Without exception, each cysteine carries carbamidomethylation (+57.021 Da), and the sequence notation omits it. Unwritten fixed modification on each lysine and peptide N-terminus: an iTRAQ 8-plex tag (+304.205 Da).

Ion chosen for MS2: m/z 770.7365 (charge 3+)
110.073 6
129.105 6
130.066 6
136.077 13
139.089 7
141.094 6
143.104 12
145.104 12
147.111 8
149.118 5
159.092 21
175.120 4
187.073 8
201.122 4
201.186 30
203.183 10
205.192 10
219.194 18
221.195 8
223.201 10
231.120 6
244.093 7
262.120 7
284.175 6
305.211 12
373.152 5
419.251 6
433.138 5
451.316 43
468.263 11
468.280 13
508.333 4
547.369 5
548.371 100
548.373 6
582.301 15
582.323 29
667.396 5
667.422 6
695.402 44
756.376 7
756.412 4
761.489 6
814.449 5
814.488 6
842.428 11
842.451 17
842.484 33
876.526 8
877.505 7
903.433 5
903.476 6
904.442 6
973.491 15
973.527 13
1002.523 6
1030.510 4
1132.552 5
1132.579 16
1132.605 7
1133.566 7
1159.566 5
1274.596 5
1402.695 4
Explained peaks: 548.371 -> y2, 695.402 -> b3, 451.316 -> y1, 842.484 -> b4, 582.323 -> b2, 136.077 -> immonium Y, 973.527 -> b5, 468.280 -> b1, 305.211 -> tag ion, 187.073 -> int(GE), 262.120 -> int(FN), 244.093 -> int(DQ), 761.489 -> y4, 1159.566 -> b7, 1274.596 -> b8, 433.138 -> int(MGED), 667.396 -> a3
Possible identities:
* YNLFMGEDQFNVPK	confident
PTMs: only the fixed ones | Intensity explained: 46% | Cleavages seen: 10 of 13 | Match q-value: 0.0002 | Source protein: Pantetheinase (VNN1, A0ABI7XC02) | Protein positions: 218-231 | Taxon: Felis catus | Precursor neutral mass: 2309.188 Da

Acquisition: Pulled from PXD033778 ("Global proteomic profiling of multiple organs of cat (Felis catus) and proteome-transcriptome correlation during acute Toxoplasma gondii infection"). The sample comes from Felis catus. Sample details: time: 7 days post-infection. Cleavage enzyme: trypsin. For these measurements the instrument was TripleTOF 5600.